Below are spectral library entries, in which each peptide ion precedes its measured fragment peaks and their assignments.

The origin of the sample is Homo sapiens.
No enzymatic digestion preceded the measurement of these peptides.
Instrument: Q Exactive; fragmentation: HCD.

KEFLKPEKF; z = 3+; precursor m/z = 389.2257
(129.102, 10000) / (84.081, 8364) immonium K-NH3 / (120.081, 4724) immonium F / (520.277, 2869) y4 / (86.097, 2335) immonium L/I / (383.550, 2308) p-NH3 3+
(260.642, 1903) y4 2+ / (166.086, 1329) y1 / (294.181, 1248) y2 / (104.071, 1145) / (122.081, 1082) / (355.197, 1038) int. KPE
(501.283, 980) / (240.134, 964) b2-H2O / (241.118, 961) b2-NH3 / (227.103, 953) int. PE / (518.296, 723) b4 / (519.289, 706) y8 2+
(510.286, 687) y8-H2O 2+ / (377.876, 682) / (132.102, 669) / (509.800, 614) / (249.124, 547) int. EF-CO / (531.810, 543)
(405.213, 515) b3 / (648.370, 491) y5 / (277.118, 485) int. EF / (186.088, 485) / (454.767, 457) y7 2+ / (258.144, 453) b2
(213.123, 438) / (502.270, 421) y4-H2O / (169.061, 420) / (423.226, 367) y3 / (473.282, 364) / (510.781, 364)
(761.456, 364) y6 / (373.208, 363) / (490.301, 352) a4 / (101.108, 343) a1
Certainty: 0.99

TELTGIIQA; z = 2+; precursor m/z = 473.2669
(86.097, 10000) immonium L/I / (101.071, 2328) immonium Q / (615.335, 2145) b6 / (201.087, 1948) y2-NH3 / (129.102, 1813) / (200.103, 1769) y2-H2O
(72.081, 1552) / (84.045, 1454) immonium E-H2O / (597.324, 1440) b6-H2O / (132.102, 1394) / (218.114, 1378) y2 / (244.093, 1366)
(216.098, 1115) / (231.097, 1115) b2 / (242.150, 1110) int. IQ / (502.251, 1058) b5 / (242.186, 921) / (587.337, 912) a6
(357.177, 864) / (484.240, 810) b5-H2O / (203.102, 803) a2 / (361.244, 741) / (120.081, 616) / (90.055, 570) y1
(89.060, 564) / (88.040, 553) / (87.056, 550) / (226.082, 539) / (102.055, 535) immonium E / (133.086, 515)
(215.139, 500) int. LT / (331.197, 486) y3 / (74.061, 483) a1 / (344.181, 478) b3 / (233.149, 475) / (671.419, 475)
(587.415, 463) / (385.244, 444) int. LTGI / (272.160, 443) int. LTG / (227.175, 404) int. II
Certainty: 0.99

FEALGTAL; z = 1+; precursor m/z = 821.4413
(348.155, 10000) b3 / (147.102, 7808) / (86.097, 7095) immonium L/I / (73.066, 5137) / (120.081, 3914) immonium F / (343.197, 3147) y4-H2O
(277.118, 3118) b2 / (72.082, 2749) / (70.066, 2698) / (75.045, 2461) / (129.102, 2407) / (131.070, 2374)
(672.338, 2141) b7-H2O / (122.081, 1956) / (601.296, 1777) b6-H2O / (149.081, 1671) / (325.187, 1486) / (433.245, 1382) a4
(84.081, 1360) / (129.091, 1307) / (474.294, 1292) y5 / (89.060, 1282) / (316.186, 1257) / (71.050, 1245)
(212.102, 1233) / (461.240, 1195) b4 / (203.127, 1156) / (133.086, 1134) / (57.034, 1119) / (201.089, 1062) int. EA
(104.071, 1050) / (396.226, 1036) / (244.093, 1025) / (87.044, 1011) / (132.102, 992) y1 / (249.123, 989) a2
(173.093, 977) int. TA / (374.210, 934) / (113.060, 928) / (456.281, 909) y5-H2O
Certainty: 0.99

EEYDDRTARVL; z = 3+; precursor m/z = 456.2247
(554.791, 10000) y9 2+ / (473.260, 9097) y8 2+ / (136.076, 7378) immonium Y / (415.746, 6533) y7 2+ / (132.102, 2360) y1 / (241.082, 1946) b2-H2O
(195.076, 1841) / (102.055, 1700) a1 / (213.087, 1642) / (358.232, 1560) y6 2+ / (231.097, 1255) a2 / (619.308, 1109) y10 2+
(610.306, 1107) y10-H2O 2+ / (129.102, 1064) / (584.303, 1026) / (133.086, 928) / (122.081, 904) / (167.081, 894)
(498.249, 824) / (120.081, 792) / (120.066, 742) / (370.196, 732) y9 3+ / (129.066, 594) / (780.429, 584)
(277.118, 577) / (197.129, 576) / (478.252, 537) / (559.358, 536) y5 / (359.203, 508) / (464.255, 491) y8-H2O 2+
(121.065, 475) / (545.783, 475) y9-H2O 2+ / (243.134, 471) / (104.071, 467) / (130.050, 451) / (358.141, 445)
(249.123, 416) / (189.087, 414) / (158.081, 403) / (217.082, 393)
Certainty: 0.99